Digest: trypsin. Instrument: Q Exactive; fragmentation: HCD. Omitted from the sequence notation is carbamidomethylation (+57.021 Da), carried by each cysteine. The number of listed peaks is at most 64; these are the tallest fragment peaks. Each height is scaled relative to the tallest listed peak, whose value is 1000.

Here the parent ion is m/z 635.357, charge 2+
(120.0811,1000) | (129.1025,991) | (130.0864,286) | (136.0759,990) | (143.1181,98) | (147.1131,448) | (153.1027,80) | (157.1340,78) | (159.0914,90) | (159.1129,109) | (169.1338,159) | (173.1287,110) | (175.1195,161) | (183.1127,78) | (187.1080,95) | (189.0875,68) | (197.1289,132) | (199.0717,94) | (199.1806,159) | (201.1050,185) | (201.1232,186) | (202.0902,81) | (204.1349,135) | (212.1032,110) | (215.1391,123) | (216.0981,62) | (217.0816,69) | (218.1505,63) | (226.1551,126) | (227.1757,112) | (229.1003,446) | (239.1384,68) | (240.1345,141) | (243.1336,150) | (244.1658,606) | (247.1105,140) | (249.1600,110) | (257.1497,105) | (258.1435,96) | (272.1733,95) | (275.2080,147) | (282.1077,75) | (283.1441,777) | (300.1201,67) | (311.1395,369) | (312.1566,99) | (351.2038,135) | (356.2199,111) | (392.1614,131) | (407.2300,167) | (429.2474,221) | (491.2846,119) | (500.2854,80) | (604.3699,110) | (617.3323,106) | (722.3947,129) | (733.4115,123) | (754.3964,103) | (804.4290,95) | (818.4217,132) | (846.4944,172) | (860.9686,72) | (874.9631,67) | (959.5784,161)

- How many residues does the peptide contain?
  Peptide length = 10 residues.

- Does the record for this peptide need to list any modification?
  No, nothing to report.

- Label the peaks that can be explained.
  147.1131 (y1 +K), 275.2080 (y2 +K), 491.2846 (y4 +SE), 604.3699 (y5 +I), 733.4115 (y6 +E), 846.4944 (y7 +L), 959.5784 (y8 +L), 311.1395 (b2 +FY), 129.1025 (y1-18), 130.0864 (y1-17), 283.1441 (a2), 356.2199 (internal LLE), 120.0811 (immonium F), 136.0759 (immonium Y)

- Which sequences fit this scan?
  FYLLEISEKK [confident]

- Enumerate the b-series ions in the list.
  b2.

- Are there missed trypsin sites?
  The chain stayed uncut after K9, which makes 1.

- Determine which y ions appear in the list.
  y1, y2, y4, y5, y6, y7 and y8.